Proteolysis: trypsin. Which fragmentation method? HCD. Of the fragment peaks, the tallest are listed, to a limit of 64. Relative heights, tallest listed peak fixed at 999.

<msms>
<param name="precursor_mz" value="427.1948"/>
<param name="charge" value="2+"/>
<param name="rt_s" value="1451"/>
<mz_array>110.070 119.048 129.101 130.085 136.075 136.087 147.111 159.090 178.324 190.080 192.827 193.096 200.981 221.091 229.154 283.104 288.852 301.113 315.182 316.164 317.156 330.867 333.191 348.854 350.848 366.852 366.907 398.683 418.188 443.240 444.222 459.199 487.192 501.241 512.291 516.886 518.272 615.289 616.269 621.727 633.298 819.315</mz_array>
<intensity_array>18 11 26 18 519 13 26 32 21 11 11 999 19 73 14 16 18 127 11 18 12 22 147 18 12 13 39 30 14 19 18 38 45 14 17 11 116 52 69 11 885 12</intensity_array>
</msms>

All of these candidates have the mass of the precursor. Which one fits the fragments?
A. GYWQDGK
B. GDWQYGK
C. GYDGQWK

C, which is GYDGQWK. Tally of matched b and y ions: 5 for A, 3 for B and 7 for C.

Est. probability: 95%
Peak assignments:
| m/z | ion |
|---|---|
| 147.111 | y1 |
| 333.191 | y2 |
| 518.272 | y4 |
| 633.298 | y5 |
| 317.156 | y5++ |
| 398.683 | y6++ |
| 221.091 | b2 |
| 129.101 | y1-H2O |
| 130.085 | y1-NH3 |
| 315.182 | y2-H2O |
| 316.164 | y2-NH3 |
| 443.240 | y3-H2O |
| 444.222 | y3-NH3 |
| 501.241 | y4-NH3 |
| 615.289 | y5-H2O |
| 616.269 | y5-NH3 |
| 193.096 | a2 |
| 418.188 | precursor-H2O++ |
| 301.113 | internal DGQ |
| 487.192 | internal DGQW |
| 136.075 | imm. Y |
| 159.090 | imm. W |